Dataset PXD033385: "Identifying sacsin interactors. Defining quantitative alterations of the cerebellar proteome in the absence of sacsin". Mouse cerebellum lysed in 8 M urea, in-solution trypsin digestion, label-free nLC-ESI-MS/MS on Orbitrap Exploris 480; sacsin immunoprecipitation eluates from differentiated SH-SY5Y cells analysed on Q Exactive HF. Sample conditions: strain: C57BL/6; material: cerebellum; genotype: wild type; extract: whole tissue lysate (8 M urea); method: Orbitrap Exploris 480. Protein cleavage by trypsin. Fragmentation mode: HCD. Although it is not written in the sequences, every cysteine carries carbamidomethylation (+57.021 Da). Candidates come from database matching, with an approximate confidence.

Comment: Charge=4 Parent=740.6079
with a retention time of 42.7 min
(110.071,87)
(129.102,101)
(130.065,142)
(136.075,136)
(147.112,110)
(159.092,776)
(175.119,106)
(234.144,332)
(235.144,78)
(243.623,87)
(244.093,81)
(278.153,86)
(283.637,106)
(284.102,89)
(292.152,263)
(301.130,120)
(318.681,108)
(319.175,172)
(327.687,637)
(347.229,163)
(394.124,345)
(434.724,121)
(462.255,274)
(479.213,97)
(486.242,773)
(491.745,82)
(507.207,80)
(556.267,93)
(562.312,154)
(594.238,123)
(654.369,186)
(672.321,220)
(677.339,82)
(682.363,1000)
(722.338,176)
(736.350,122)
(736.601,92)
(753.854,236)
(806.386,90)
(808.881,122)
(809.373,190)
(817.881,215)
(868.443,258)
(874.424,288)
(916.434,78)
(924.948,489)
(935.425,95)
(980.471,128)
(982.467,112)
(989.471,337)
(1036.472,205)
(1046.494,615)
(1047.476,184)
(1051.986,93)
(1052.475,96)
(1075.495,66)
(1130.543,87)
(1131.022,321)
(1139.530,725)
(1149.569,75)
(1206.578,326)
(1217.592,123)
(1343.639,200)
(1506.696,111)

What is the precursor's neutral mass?
First m/z − 1.00728, then × 4: 2958.402 Da.

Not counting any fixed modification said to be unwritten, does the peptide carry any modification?
No.

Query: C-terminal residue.
K (lysine).

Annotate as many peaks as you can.
110.071 -> Imm-H | 129.102 -> y1-H2O | 136.075 -> Imm-Y | 147.112 -> y1 | 159.092 -> Imm-W | 243.623 -> b4 2+ | 244.093 -> int NE | 283.637 -> b5-NH3 2+ | 292.152 -> b5 2+ | 301.130 -> int WN | 434.724 -> b7 2+ | 486.242 -> b4 | 491.745 -> b8 2+ | 556.267 -> b9 2+ | 562.312 -> y4 | 654.369 -> a6 | 672.321 -> y11 2+ | 677.339 -> y5 | 682.363 -> b6 | 736.350 -> precursor-NH3 4+ | 736.601 -> precursor-NH3 4+ M+1 | 753.854 -> y12 2+ | 806.386 -> y6 | 809.373 -> y13-NH3 2+ | 817.881 -> y13 2+ | 868.443 -> b7 | 874.424 -> y14 2+ | 916.434 -> y15-NH3 2+ | 924.948 -> y15 2+ | 935.425 -> y7 | 980.471 -> y16-H2O 2+ | 989.471 -> y16 2+ | 1036.472 -> y8 | 1046.494 -> y17 2+ | 1131.022 -> y18-NH3 2+ | 1139.530 -> y18 2+ | 1206.578 -> y10 | 1343.639 -> y11 | 1506.696 -> y12

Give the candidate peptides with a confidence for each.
{"NTRNPVWNETLQYHGITEEDMQRK": "99%"}

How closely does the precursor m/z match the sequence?
m/z (calc) = 740.6083; error = -0.6 ppm.

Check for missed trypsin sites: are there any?
Yes, 2; the enzyme did not cut after R3 and R23.

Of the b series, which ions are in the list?
b4, b5, b6, b7, b8 and b9.

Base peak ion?
m/z 682.363: b6, the first 6 residues (NTRNPV), charge 1+.